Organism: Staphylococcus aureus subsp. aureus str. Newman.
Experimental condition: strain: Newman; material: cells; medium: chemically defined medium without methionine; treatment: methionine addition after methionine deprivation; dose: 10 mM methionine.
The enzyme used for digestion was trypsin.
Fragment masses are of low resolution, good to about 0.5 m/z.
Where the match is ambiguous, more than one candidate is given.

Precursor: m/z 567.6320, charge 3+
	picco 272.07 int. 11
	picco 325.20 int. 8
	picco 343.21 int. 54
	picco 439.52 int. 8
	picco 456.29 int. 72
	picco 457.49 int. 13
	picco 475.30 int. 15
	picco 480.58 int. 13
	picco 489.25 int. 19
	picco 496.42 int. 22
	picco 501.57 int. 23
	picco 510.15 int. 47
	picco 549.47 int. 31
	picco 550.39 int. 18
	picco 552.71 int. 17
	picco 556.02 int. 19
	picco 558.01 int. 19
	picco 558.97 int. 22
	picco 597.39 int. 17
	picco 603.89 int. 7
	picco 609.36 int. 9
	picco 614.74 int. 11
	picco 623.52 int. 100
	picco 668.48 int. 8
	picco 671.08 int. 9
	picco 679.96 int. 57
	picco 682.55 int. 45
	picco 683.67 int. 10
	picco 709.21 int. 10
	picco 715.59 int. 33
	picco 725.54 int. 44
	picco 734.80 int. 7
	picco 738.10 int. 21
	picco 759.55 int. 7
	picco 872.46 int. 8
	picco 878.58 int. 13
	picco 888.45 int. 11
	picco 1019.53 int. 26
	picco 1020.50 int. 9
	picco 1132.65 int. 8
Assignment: FGVHGENFMILLASR(+10) (near certain, 99%)
Modified residues: a heavy SILAC label on R15
Molecular formula: C71[13C]6H119N17[15N]4O20S
Bond coverage: 6 of 14
Source protein: Small ribosomal subunit protein uS4 (rpsD, A6QHQ3)
Position in protein: 79-93
Neutral mass: 1699.874 Da
Residues whose order the peaks leave open: F1-F8, S14-R15
Ions assigned: b11^2+ 623.52, y4 456.29, b12^2+ 679.96, y3 343.21, b9^2+ 510.15, y6 682.55, b13^2+ 715.59, b9 1019.53, b10-H2O^2+ 558.01, y4 isotope 457.49, y2 272.07, b8 888.45, y6 isotope 683.67, b12-H2O^2+ 671.08, b9 isotope 1020.50, b6-H2O 609.36, b10 1132.65, y3-H2O 325.20